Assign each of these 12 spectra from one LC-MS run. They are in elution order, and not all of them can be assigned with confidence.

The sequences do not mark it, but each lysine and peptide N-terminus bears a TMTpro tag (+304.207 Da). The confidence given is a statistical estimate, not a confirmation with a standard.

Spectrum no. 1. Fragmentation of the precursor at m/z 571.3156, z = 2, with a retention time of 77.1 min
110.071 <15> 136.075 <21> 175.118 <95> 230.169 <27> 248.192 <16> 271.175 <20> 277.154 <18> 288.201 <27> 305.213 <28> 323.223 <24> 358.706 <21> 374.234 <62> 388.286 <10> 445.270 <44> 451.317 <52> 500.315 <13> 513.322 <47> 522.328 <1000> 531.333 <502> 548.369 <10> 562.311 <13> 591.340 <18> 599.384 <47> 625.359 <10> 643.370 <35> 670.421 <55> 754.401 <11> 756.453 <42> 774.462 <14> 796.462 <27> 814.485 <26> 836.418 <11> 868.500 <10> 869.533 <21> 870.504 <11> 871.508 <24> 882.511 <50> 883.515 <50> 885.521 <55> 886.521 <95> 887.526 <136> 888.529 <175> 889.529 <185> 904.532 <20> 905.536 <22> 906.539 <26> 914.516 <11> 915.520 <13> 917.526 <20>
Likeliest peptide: S(ph)APTLIR (confidence 85%); alternatively S(ph)APTLLR (confidence 10%)
These differ only by I and L, which have the same mass.
Calculated mass: 1140.6229 Da
Error: -5.4 ppm
Explained intensity: 44%
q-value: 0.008
Fragment matches (first sequence): 175.118 y_1 | 271.175 y_2-NH3 | 288.201 y_2 | 305.213 tag ion | 445.270 b_2-H3PO4 | 522.328 prec-H3PO4 2+ | 562.311 prec-H2O 2+ | 599.384 y_5 | 643.370 b_4-H3PO4 | 670.421 y_6 | 756.453 b_5-H3PO4 | 836.418 b_5-H2O | 869.533 b_6-H3PO4

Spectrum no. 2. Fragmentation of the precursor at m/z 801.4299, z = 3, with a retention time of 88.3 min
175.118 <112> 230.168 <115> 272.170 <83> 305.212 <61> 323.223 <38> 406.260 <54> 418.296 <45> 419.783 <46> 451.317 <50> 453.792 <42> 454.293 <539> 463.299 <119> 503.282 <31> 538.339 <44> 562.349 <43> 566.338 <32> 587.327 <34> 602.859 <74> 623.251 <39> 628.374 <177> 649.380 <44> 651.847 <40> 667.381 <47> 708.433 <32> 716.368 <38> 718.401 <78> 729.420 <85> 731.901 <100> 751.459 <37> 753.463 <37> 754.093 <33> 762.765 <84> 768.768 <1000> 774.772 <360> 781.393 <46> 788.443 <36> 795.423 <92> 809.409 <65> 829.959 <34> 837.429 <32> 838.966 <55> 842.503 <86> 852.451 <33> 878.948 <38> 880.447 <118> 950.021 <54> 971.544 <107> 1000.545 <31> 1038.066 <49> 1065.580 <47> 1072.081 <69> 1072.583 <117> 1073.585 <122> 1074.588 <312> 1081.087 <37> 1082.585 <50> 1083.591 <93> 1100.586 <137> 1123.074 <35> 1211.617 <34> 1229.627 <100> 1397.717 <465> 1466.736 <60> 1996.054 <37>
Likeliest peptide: TKS(ph)PAEEELTPSAVVR (confidence 99%)
Calculated mass: 2401.2751 Da
Error: -3.0 ppm
Explained intensity: 60%
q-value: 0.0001
Fragment matches: 175.118 y_1 | 305.212 tag ion | 406.260 b_1 | 419.783 b_2 2+ | 454.293 b_3-H3PO4 2+ | 503.282 b_3 2+ | 538.339 b_5-H3PO4 2+ | 587.327 b_5 2+ | 602.859 b_6-H3PO4 2+ | 628.374 y_6 | 651.847 b_6 2+ | 667.381 b_7-H3PO4 2+ | 716.368 b_7 2+ | 729.420 y_7 | 731.901 b_8-H3PO4 2+ | 768.768 prec-H3PO4 3+ | 788.443 b_9-H3PO4 2+ | 795.423 prec-H2O 3+ | 837.429 b_9 2+ | 838.966 b_10-H3PO4 2+ | 842.503 y_8 | 878.948 b_10-H2O 2+ | 950.021 y_15-H3PO4 2+ | 971.544 y_9 | 1082.585 y_10-H2O | 1100.586 y_10 | 1211.617 y_11-H2O | 1229.627 y_11 | 1397.717 y_13 | 1466.736 y_14-H3PO4

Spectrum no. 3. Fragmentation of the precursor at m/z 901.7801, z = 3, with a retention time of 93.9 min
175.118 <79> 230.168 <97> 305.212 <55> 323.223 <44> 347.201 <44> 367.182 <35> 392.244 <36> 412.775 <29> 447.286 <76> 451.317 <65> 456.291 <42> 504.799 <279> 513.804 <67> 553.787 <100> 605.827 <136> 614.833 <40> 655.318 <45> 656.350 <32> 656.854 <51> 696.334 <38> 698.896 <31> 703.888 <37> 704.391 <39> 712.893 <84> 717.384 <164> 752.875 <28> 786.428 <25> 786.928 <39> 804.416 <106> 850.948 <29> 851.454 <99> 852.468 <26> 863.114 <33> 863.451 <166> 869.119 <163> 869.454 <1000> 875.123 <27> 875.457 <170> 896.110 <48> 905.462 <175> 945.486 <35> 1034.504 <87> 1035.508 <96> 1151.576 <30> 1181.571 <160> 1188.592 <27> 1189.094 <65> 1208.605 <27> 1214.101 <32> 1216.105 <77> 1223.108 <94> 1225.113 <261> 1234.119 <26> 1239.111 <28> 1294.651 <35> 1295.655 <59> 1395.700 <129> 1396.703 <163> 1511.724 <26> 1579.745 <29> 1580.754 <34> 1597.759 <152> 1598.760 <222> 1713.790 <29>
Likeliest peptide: SKS(ph)DSDTLFETSPSSVATR (confidence 85%); alternatively S(ph)KSDSDTLFETSPSSVATR (confidence 10%); alternatively SKSDS(ph)DTLFETSPSSVATR (confidence 5%)
Localization is not certain.
Calculated mass: 2702.3297 Da
Error: -4.2 ppm
Explained intensity: 50%
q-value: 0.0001
Fragment matches (first sequence): 175.118 y_1 | 305.212 tag ion | 347.201 y_3 | 392.244 b_1 | 412.775 b_2 2+ | 447.286 b_3-H3PO4 2+ | 504.799 b_4-H3PO4 2+ | 553.787 b_4 2+ | 605.827 b_6-H3PO4 2+ | 656.350 b_7-H3PO4 2+ | 656.854 b_7-H3PO4 2+ isotope | 696.334 b_7-H2O 2+ | 712.893 b_8-H3PO4 2+ | 717.384 y_7 | 752.875 b_8-H2O 2+ | 786.428 b_9-H3PO4 2+ | 786.928 b_9-H3PO4 2+ isotope | 804.416 y_8 | 850.948 b_10-H3PO4 2+ | 869.119 prec-H3PO4 3+ | 896.110 prec-NH3 3+ | 905.462 y_9 | 1034.504 y_10 | 1035.508 y_10 isotope | 1181.571 y_11 | 1294.651 y_12 | 1395.700 y_13 | 1396.703 y_13 isotope | 1579.745 y_15-H2O | 1580.754 y_15-H2O isotope | 1597.759 y_15 | 1598.760 y_15 isotope

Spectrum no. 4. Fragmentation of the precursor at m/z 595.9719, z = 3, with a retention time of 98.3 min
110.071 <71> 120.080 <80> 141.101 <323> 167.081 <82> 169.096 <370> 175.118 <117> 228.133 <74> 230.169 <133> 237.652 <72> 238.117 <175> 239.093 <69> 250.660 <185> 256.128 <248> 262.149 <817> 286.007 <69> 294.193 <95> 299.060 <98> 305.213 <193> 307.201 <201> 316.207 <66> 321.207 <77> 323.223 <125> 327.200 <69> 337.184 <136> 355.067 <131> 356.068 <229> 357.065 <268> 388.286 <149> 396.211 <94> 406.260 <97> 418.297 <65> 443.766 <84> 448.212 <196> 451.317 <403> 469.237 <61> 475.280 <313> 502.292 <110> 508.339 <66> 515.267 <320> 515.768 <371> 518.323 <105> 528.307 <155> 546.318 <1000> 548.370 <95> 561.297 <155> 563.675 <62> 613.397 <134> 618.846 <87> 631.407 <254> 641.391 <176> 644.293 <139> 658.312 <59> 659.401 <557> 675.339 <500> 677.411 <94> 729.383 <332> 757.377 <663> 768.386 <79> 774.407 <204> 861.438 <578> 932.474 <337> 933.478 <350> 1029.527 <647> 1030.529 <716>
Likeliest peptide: TS(ph)AIPASVNLADSR (confidence 98%)
Calculated mass: 1784.8994 Da
Error: -3.1 ppm
Explained intensity: 69%
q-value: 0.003
Fragment matches: 141.101 internal PA-CO | 169.096 internal PA | 175.118 y_1 | 228.133 internal NL | 238.117 internal PAS-H2O | 256.128 internal PAS | 262.149 y_2 | 305.213 tag ion | 327.200 internal VNL | 406.260 b_1 | 448.212 y_4 | 469.237 internal PASVN | 475.280 b_2-H3PO4 | 515.267 y_10 2+ | 515.768 y_10 2+ isotope | 546.318 b_3-H3PO4 | 561.297 y_5 | 644.293 b_3 | 658.312 y_6-NH3 | 659.401 b_4-H3PO4 | 675.339 y_6 | 729.383 a_4 | 757.377 b_4 | 774.407 y_7 | 861.438 y_8 | 932.474 y_9 | 933.478 y_9 isotope | 1029.527 y_10 | 1030.529 y_10 isotope

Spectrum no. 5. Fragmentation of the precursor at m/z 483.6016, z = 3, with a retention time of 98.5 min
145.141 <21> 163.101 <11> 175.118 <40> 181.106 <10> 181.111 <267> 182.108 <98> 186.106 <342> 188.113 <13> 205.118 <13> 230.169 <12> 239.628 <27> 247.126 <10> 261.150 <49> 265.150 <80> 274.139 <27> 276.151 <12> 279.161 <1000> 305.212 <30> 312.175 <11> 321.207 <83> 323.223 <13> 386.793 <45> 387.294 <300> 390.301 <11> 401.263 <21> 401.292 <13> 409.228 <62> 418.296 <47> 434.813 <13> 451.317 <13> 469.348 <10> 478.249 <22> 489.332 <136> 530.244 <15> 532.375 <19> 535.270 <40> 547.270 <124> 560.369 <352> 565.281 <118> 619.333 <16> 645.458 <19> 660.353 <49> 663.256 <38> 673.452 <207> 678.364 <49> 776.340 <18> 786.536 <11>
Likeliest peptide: LAALISS(ph)PHR (confidence 98%)
Calculated mass: 1447.7873 Da
Error: -3.0 ppm
Explained intensity: 31%
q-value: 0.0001
Fragment matches: 175.118 y_1 | 205.118 y_3 2+ | 239.628 y_4-H3PO4 2+ | 305.212 tag ion | 312.175 y_2 | 390.301 a_1 | 409.228 y_3 | 418.296 b_1 | 478.249 y_4-H3PO4 | 489.332 b_2 | 532.375 a_3 | 560.369 b_3 | 565.281 y_5-H3PO4 | 645.458 a_4 | 663.256 y_5 | 673.452 b_4 | 678.364 y_6-H3PO4 | 776.340 y_6 | 786.536 b_5

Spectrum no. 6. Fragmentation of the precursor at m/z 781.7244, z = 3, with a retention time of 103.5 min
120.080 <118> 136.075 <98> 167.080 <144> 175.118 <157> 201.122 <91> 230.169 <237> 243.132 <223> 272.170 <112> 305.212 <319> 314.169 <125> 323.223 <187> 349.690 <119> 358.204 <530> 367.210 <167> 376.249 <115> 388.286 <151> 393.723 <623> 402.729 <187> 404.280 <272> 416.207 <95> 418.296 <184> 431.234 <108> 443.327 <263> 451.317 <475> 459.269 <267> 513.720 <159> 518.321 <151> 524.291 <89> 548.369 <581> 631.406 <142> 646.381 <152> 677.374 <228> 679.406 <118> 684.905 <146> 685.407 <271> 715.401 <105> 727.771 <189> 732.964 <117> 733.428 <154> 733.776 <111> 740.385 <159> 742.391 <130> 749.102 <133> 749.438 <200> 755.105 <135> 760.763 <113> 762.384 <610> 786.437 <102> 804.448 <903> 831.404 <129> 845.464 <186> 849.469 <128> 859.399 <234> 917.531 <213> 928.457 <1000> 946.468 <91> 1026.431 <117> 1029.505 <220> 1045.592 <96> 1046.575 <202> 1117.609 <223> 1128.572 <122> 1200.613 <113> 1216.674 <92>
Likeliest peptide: VNQSALEAVTPS(ph)PSFQQR (confidence 98%)
Calculated mass: 2342.1592 Da
Error: -3.4 ppm
Explained intensity: 41%
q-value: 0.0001
Fragment matches: 120.080 F immonium | 175.118 y_1 | 305.212 tag ion | 314.169 internal ALE | 404.280 b_1 | 416.207 y_7-H3PO4 2+ | 431.234 y_3 | 513.720 y_8 2+ | 518.321 b_2 | 646.381 b_3 | 715.401 b_4-H2O | 762.384 y_6 | 786.437 b_5-H2O | 804.448 b_5 | 831.404 y_7-H3PO4 | 917.531 b_6 | 928.457 y_8-H3PO4 | 1026.431 y_8 | 1029.505 y_9-H3PO4 | 1046.575 b_7 | 1117.609 b_8 | 1128.572 y_10-H3PO4 | 1216.674 b_9

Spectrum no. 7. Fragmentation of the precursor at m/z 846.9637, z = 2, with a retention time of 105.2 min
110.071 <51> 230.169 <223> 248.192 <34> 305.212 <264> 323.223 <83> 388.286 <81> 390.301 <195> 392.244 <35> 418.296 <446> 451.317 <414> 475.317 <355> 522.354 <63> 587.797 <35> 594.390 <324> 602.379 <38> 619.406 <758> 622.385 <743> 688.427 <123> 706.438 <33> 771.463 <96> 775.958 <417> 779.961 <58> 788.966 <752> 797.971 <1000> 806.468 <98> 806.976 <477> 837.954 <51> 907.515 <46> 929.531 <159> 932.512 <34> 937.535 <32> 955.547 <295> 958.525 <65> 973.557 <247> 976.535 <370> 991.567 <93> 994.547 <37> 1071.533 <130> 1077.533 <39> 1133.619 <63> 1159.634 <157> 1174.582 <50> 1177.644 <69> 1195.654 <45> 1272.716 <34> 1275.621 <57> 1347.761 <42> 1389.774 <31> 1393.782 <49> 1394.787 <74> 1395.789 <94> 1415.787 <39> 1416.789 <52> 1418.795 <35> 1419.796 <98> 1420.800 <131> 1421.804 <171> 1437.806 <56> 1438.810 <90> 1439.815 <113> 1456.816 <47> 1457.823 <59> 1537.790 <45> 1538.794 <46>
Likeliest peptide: IGFPSTS(ph)PAK (confidence 98%)
Calculated mass: 1691.9145 Da
Error: -1.0 ppm
Explained intensity: 55%
Fragment matches: 305.212 tag ion | 390.301 a_1 | 418.296 b_1 | 451.317 y_1 | 475.317 b_2 | 522.354 y_2 | 594.390 a_3 | 602.379 y_3-NH3 | 619.406 y_3 | 622.385 b_3 | 688.427 y_4-H3PO4 | 797.971 prec-H3PO4 2+ | 806.468 b_5 | 837.954 prec-H2O 2+ | 907.515 b_6 | 973.557 y_7-H3PO4 | 976.535 b_7-H3PO4 | 1071.533 y_7 | 1177.644 y_9-H3PO4 | 1275.621 y_9

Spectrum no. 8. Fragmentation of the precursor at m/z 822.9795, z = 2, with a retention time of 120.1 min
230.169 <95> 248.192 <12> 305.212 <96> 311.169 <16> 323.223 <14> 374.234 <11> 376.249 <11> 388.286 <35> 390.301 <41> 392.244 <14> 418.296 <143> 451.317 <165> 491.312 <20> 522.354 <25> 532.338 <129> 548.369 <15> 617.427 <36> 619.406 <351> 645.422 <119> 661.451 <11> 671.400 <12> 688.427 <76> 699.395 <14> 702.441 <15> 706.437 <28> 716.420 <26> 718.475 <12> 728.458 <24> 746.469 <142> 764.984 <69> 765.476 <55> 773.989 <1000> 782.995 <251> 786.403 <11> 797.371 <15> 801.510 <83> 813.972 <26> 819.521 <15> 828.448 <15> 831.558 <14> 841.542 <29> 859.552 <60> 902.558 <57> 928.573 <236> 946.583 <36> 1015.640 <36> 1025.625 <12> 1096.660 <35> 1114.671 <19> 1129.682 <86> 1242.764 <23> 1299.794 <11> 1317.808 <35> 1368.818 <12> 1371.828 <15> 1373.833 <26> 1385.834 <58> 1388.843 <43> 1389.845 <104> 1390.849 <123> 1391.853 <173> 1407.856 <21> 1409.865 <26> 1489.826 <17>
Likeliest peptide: LNLTLS(ph)PAK (confidence 99%)
Calculated mass: 1643.9509 Da
Error: -3.9 ppm
Explained intensity: 67%
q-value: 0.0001
Fragment matches: 305.212 tag ion | 390.301 a_1 | 418.296 b_1 | 451.317 y_1 | 522.354 y_2 | 532.338 b_2 | 617.427 a_3 | 619.406 y_3 | 645.422 b_3 | 688.427 y_4-H3PO4 | 718.475 a_4 | 728.458 b_4-H2O | 746.469 b_4 | 773.989 prec-H3PO4 2+ | 786.403 y_4 | 801.510 y_5-H3PO4 | 813.972 prec-H2O 2+ | 831.558 a_5 | 841.542 b_5-H2O | 859.552 b_5 | 902.558 y_6-H3PO4 | 928.573 b_6-H3PO4 | 1015.640 y_7-H3PO4 | 1025.625 b_7-H3PO4 | 1096.660 b_8-H3PO4 | 1129.682 y_8-H3PO4

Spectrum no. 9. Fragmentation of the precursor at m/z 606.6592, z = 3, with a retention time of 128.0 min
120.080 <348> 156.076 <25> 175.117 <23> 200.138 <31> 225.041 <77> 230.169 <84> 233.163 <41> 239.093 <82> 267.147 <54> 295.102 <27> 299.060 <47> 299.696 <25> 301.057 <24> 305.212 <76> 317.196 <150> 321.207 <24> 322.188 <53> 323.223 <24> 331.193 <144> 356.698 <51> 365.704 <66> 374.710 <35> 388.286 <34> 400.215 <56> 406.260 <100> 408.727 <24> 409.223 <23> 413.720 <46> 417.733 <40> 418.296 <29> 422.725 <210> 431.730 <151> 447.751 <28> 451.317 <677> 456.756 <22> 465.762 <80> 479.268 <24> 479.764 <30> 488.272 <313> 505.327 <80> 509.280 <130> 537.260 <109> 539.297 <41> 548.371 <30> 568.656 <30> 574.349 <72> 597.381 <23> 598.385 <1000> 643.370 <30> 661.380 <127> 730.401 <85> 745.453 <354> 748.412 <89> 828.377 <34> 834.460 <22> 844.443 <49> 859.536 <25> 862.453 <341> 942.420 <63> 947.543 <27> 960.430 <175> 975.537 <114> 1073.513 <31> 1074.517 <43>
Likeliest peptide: TVS(ph)SSNLFFK (confidence 85%); alternatively TVSS(ph)SNLFFK (confidence 15%)
Localization is not certain.
Calculated mass: 1816.9621 Da
Error: -3.5 ppm
Explained intensity: 57%
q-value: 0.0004
Fragment matches (first sequence): 120.080 F immonium | 299.696 y_2 2+ | 305.212 tag ion | 406.260 b_1 | 451.317 y_1 | 505.327 b_2 | 574.349 b_3-H3PO4 | 598.385 y_2 | 661.380 b_4-H3PO4 | 745.453 y_3 | 748.412 b_5-H3PO4 | 828.377 b_5-H2O | 862.453 b_6-H3PO4 | 942.420 b_6-H2O | 960.430 b_6 | 975.537 b_7-H3PO4 | 1073.513 b_7

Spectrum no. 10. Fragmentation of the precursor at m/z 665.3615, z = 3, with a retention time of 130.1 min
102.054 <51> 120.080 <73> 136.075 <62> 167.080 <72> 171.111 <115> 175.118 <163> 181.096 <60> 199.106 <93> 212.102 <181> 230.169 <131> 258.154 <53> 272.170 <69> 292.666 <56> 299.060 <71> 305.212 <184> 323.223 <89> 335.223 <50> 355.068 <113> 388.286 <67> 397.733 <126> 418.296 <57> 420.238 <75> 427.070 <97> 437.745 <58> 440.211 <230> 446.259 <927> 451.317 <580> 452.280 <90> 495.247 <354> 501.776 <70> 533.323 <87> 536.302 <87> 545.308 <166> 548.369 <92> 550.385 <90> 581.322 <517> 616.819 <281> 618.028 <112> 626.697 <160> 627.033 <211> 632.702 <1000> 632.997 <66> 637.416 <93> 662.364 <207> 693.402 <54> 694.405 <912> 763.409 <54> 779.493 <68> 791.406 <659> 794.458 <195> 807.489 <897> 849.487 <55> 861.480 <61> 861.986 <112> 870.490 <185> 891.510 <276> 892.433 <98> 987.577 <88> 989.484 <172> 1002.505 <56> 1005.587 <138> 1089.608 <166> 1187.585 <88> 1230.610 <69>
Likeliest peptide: FELLPTPPLS(ph)PSRR (confidence 65%); alternatively FELLPTPPLSPS(ph)RR (confidence 15%)
Localization is not certain.
Fragment matches (first sequence): 102.054 E immonium | 120.080 F immonium | 171.111 internal PT-CO | 175.118 y_1 | 181.096 internal PT-H2O | 199.106 internal PT | 258.154 y_4 2+ | 292.666 y_5-H3PO4 2+ | 305.212 tag ion | 397.733 y_7-H3PO4 2+ | 446.259 y_8-H3PO4 2+ | 452.280 b_1 | 495.247 y_8 2+ | 545.308 y_10-H3PO4 2+ | 581.322 b_2 | 632.702 prec-H3PO4 3+ | 694.405 b_3 | 779.493 a_4 | 794.458 y_7-H3PO4 | 807.489 b_4 | 891.510 y_8-H3PO4 | 892.433 y_7 | 987.577 b_6-H2O | 989.484 y_8 | 1005.587 b_6 | 1089.608 y_10-H3PO4 | 1187.585 y_10

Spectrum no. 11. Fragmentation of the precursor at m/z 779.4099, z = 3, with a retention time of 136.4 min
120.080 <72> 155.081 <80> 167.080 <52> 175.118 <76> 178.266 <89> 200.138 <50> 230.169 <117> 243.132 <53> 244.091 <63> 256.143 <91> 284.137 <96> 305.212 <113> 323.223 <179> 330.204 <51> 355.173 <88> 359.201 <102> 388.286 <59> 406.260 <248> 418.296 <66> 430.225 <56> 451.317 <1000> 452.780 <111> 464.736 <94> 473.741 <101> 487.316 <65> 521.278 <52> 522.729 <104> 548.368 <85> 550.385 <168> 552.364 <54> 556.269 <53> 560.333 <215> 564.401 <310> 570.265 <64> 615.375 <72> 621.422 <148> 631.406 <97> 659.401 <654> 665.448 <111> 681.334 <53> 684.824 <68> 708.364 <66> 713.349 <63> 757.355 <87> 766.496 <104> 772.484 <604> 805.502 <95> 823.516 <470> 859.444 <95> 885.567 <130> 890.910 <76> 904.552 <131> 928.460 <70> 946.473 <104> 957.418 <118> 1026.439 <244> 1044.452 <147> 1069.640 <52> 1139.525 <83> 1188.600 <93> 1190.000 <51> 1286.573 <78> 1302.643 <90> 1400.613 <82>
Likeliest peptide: IS(ph)GAEDSIENIGTTIK (confidence 95%)
Calculated mass: 2335.2169 Da
Error: -3.9 ppm
Explained intensity: 43%
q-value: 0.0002
Fragment matches: 243.132 internal IE | 244.091 internal EN | 305.212 tag ion | 418.296 b_1 | 451.317 y_1 | 487.316 b_2-H3PO4 | 564.401 y_2 | 615.375 b_4-H3PO4 | 665.448 y_3 | 713.349 b_4 | 766.496 y_4 | 805.502 y_5-H2O | 823.516 y_5 | 859.444 b_6-H3PO4 | 946.473 b_7-H3PO4 | 957.418 b_6 | 1026.439 b_7-H2O | 1044.452 b_7 | 1139.525 b_8-H2O | 1188.600 b_9-H3PO4 | 1286.573 b_9 | 1302.643 b_10-H3PO4 | 1400.613 b_10

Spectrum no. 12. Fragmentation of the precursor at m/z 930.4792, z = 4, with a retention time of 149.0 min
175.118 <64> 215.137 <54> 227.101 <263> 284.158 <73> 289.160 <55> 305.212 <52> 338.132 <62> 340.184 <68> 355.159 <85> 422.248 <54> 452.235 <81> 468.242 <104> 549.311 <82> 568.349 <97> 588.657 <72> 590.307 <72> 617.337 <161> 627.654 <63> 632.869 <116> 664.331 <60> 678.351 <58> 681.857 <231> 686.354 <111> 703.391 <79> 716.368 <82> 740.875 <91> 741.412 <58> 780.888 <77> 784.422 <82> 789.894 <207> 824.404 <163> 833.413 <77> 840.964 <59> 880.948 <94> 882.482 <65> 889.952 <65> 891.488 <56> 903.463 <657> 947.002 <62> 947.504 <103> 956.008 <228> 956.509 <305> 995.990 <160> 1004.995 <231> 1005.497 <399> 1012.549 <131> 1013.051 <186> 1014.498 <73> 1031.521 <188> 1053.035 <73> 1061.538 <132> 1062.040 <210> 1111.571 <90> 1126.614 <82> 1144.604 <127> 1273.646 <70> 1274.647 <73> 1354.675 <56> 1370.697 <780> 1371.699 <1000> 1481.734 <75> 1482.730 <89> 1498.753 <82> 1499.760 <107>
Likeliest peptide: S(ph)ESIKESESLTELVQPEIQPQEFLNR (confidence 50%); alternatively SES(ph)IKESESLTELVQPEIQPQEFLNR (confidence 45%)
Localization is not certain.
Fragment matches (first sequence): 175.118 y_1 | 215.137 internal LT | 227.101 internal PE | 289.160 y_2 | 305.212 tag ion | 340.184 internal PEI | 355.159 internal QPE | 452.235 y_7 2+ | 468.242 internal QPEI | 549.311 y_4 | 568.349 b_5-H3PO4 2+ | 590.307 b_3-H3PO4 | 617.337 b_5 2+ | 632.869 b_6-H3PO4 2+ | 678.351 y_5 | 681.857 b_6 2+ | 703.391 b_4-H3PO4 | 716.368 b_7-H2O 2+ | 740.875 y_12-H2O 2+ | 780.888 b_8-H2O 2+ | 784.422 b_9-H3PO4 2+ | 789.894 b_8 2+ | 824.404 b_9-H2O 2+ | 833.413 b_9 2+ | 840.964 b_10-H3PO4 2+ | 880.948 b_10-H2O 2+ | 889.952 b_10 2+ | 891.488 b_11-H3PO4 2+ | 903.463 y_7 | 956.008 b_12-H3PO4 2+ | 956.509 b_12-H3PO4 2+ isotope | 995.990 b_12-H2O 2+ | 1004.995 b_12 2+ | 1005.497 b_12 2+ isotope | 1012.549 b_13-H3PO4 2+ | 1013.051 b_13-H3PO4 2+ isotope | 1014.498 y_8-NH3 | 1031.521 y_8 | 1061.538 b_13 2+ | 1062.040 b_13 2+ isotope | 1144.604 y_9 | 1273.646 y_10 | 1274.647 y_10 isotope | 1370.697 y_11 | 1371.699 y_11 isotope | 1481.734 y_12-NH3 | 1482.730 y_12-NH3 isotope | 1498.753 y_12 | 1499.760 y_12 isotope

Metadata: Protease: trypsin. Fragmentation mode: HCD.